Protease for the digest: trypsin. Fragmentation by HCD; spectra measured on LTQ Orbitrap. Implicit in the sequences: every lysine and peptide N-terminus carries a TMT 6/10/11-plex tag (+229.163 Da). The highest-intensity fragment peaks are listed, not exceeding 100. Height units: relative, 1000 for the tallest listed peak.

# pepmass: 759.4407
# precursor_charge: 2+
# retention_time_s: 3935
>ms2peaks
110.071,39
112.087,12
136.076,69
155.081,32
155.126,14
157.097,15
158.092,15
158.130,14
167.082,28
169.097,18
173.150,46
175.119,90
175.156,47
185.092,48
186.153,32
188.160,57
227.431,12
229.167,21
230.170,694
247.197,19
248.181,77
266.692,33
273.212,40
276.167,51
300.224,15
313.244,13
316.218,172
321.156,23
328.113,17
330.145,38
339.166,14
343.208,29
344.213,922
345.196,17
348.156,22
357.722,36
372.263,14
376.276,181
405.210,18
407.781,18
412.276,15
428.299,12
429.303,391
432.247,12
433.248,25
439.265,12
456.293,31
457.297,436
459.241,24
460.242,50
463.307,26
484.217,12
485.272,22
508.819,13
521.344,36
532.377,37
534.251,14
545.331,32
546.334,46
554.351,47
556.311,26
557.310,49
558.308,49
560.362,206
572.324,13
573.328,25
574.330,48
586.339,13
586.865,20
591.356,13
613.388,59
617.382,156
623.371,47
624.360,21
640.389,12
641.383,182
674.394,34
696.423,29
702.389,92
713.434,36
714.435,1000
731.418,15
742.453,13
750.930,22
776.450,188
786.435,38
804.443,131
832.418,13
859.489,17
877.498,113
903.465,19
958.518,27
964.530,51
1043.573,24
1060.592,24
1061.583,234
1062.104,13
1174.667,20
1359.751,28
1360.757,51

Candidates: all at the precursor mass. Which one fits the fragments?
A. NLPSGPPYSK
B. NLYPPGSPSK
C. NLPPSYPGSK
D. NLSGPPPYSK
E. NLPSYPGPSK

E, namely NLPSYPGPSK.

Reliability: very high, 99%
Annotation:
136.076	Y immonium
155.081	PG internal
157.097	PS-CO internal
167.082	PS-H2O internal
185.092	PS internal
230.170	tag ion
316.218	a1
330.145	PSY-H2O internal
339.166	PGPS internal
344.213	b1
348.156	PSY internal
357.722	y5²⁺
376.276	y1
429.303	a2
457.297	b2
463.307	y2
554.351	b3
560.362	y3
613.388	a4
617.382	y4
623.371	b4-H2O
624.360	b4-NH3
641.383	b4
696.423	y5-H2O
714.435	y5
750.930	prec-NH3²⁺
776.450	a5
786.435	b5-H2O
804.443	b5
859.489	y6-H2O
877.498	y6
958.518	b7
964.530	y7
1043.573	y8-H2O
1061.583	y8
1174.667	y9